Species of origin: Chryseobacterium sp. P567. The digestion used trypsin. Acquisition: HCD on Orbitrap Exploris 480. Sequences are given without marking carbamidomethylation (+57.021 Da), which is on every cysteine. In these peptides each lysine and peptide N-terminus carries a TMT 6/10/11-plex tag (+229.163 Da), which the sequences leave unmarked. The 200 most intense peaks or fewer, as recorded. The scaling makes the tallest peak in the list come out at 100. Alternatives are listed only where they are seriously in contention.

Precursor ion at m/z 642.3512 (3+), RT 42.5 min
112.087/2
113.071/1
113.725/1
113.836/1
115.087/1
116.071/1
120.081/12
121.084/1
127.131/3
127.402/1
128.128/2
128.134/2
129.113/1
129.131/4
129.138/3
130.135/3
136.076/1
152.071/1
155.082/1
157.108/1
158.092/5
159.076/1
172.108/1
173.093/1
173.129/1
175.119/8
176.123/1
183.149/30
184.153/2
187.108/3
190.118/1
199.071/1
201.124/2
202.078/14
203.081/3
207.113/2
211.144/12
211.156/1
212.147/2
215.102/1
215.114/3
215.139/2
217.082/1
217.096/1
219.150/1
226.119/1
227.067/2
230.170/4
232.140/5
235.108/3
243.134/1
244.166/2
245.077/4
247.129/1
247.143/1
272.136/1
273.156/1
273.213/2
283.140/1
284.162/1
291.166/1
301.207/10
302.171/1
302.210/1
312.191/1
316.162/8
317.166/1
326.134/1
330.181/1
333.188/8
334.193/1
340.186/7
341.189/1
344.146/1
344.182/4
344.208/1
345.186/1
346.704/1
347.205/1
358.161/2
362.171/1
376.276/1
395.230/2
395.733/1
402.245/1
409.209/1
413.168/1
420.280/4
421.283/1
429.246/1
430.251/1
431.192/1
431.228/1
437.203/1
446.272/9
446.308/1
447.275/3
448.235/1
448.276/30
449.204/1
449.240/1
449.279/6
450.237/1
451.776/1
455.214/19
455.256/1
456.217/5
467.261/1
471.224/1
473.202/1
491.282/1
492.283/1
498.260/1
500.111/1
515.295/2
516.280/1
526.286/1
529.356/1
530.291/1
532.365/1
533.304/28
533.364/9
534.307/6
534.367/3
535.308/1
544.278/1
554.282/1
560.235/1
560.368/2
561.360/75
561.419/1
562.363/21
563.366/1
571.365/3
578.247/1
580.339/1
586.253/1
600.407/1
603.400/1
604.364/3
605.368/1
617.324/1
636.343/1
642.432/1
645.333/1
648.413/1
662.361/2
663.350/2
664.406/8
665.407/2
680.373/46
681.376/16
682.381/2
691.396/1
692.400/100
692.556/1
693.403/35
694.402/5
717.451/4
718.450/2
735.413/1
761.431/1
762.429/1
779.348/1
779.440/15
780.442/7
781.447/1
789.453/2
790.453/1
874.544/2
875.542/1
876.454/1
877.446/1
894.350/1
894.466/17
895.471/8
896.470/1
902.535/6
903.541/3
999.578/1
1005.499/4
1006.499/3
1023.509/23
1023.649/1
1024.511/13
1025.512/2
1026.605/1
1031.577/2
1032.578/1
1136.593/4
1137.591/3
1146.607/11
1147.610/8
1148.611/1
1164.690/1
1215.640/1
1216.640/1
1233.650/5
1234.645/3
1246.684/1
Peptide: AFLMPIEDVFSITGR - very high
Mods: only the fixed ones
Molecular formula: C86[13C]4H142N19[15N]O24S
Error: -0.7 ppm
Intensity explained: 90%
Cleavages seen: 14 of 14
Order taken from the database: none
Fragment matches: 112.087 immonium R-17 | 120.081 immonium F | 121.084 immonium F iso1 | 127.131 reporter | 128.128 reporter | 128.134 reporter | 129.113 immonium R | 129.131 reporter | 129.138 reporter | 130.135 reporter | 157.108 y(1)-18 | 158.092 y(1)-17 | 159.076 TG internal | 173.129 SI-28 internal | 175.119 y(1) | 176.123 y(1) iso1 | 183.149 PI-28 internal | 184.153 PI-28 internal iso1 | 187.108 DV-28 internal | 201.124 SI internal | 207.113 FS-28 internal | 211.144 PI internal | 212.147 PI internal iso1 | 215.102 DV internal | 215.114 y(2)-17 | 215.139 IT internal | 217.082 ED-28 internal | 217.096 FS-18 internal | 219.150 VF-28 internal | 227.067 ED-18 internal | 230.170 whole tag | 232.140 y(2) | 235.108 FS internal | 243.134 IE internal | 245.077 ED internal | 247.143 VF internal | 273.213 a(1) | 284.162 SIT-18 internal | 301.207 b(1) | 302.171 SIT internal | 302.210 b(1) iso1 | 316.162 y(3)-17 | 317.166 y(3)-17 iso1 | 326.134 EDV-18 internal | 333.188 y(3) | 334.193 y(3) iso1 | 340.186 PIE internal | 341.189 PIE internal iso1 | 344.146 EDV internal | 358.161 IED internal | 362.171 DVF internal | 420.280 a(2) | 421.283 a(2) iso1 | 429.246 y(4)-17 | 430.251 y(4)-17 iso1 | 446.272 y(4) | 447.275 y(4) iso1 | 448.276 b(2) | 449.204 DVFS internal | 449.240 FSIT internal | 449.279 b(2) iso1 | 455.214 PIED internal | 456.217 PIED internal iso1 | 471.224 MPIE internal | 515.295 y(5)-18 | 516.280 y(5)-17 | 533.304 y(5) | 533.364 a(3) | 534.307 y(5) iso1 | 534.367 a(3) iso1 | 535.308 y(5) iso2 | 554.282 PIEDV internal | 561.360 b(3) | 562.363 b(3) iso1 | 563.366 b(3) iso2 | 617.324 y(11)^2 | 636.343 p-18^3 | 662.361 y(6)-18 | 663.350 y(6)-17 | 664.406 a(4) | 665.407 a(4) iso1 | 680.373 y(6) | 681.376 y(6) iso1 | 682.381 y(6) iso2 | 692.400 b(4) | 693.403 b(4) iso1 | 694.402 b(4) iso2 | 761.431 y(7)-18 | 762.429 y(7)-18 iso1 | 779.440 y(7) | 780.442 y(7) iso1 | 781.447 y(7) iso2 | 789.453 b(5) | 790.453 b(5) iso1 | 874.544 a(6) | 875.542 a(6) iso1 | 876.454 y(8)-18 | 877.446 y(8)-17 | 894.466 y(8) | 895.471 y(8) iso1 | 896.470 y(8) iso2 | 902.535 b(6) | 903.541 b(6) iso1 | 1005.499 y(9)-18 | 1006.499 y(9)-18 iso1 | 1023.509 y(9) | 1024.511 y(9) iso1 | 1025.512 y(9) iso2 | 1031.577 b(7) | 1032.578 b(7) iso1 | 1136.593 y(10) | 1137.591 y(10) iso1 | 1146.607 b(8) | 1147.610 b(8) iso1 | 1148.611 b(8) iso2 | 1215.640 y(11)-18 | 1216.640 y(11)-18 iso1 | 1233.650 y(11) | 1234.645 y(11) iso1